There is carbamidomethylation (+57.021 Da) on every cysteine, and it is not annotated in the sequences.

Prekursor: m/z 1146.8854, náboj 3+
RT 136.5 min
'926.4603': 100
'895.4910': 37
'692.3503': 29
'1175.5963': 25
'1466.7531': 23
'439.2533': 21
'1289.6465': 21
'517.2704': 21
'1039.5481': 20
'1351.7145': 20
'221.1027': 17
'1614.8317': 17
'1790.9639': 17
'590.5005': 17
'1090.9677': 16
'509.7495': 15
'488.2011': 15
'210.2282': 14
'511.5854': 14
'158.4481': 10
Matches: {"MEDGSLDITQSIEDDPLLDAQLLPHHSLQAH": 0.60}
Measured neutral mass: 3437.634 Da
Marked peaks:
439.2533: int. DPLL
692.3503: y6
895.4910: y16^2
926.4603: y8
1039.5481: y9
1289.6465: y23^2
1351.7145: y12
1466.7531: y13

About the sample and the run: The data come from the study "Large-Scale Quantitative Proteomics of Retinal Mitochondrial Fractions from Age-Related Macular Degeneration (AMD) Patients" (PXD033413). Organism: Homo sapiens. Experimental condition: material: retinal pigment epithelium, organelle-enriched fraction; clinical group: early AMD (Minnesota Grading System stage 2). Digestion enzyme: trypsin. The instrument used was Orbitrap Fusion Lumos.